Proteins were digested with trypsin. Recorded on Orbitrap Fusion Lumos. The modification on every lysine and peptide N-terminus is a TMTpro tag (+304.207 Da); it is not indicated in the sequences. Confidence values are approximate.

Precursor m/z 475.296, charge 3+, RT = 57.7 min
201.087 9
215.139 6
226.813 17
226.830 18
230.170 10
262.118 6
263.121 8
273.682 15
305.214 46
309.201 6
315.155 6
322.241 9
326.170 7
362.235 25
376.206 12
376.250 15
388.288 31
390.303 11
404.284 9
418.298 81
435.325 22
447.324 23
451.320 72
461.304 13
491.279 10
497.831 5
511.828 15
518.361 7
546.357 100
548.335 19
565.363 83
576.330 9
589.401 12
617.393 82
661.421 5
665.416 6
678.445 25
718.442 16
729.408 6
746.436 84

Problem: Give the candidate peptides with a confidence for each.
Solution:
1. LQAELNK - 0.99

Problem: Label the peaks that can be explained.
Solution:
m/z 201.087: int. AE
m/z 305.214: tag ion
m/z 390.303: a1
m/z 418.298: b1
m/z 451.320: y1
m/z 518.361: a2
m/z 546.357: b2
m/z 548.335: y2-17
m/z 565.363: y2
m/z 589.401: a3
m/z 617.393: b3
m/z 661.421: y3-17
m/z 678.445: y3
m/z 718.442: a4
m/z 729.408: b4-17
m/z 746.436: b4

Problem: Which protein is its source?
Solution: Phospholipase D family protein (Bd1516, Q6MMV7), residues 63 to 69.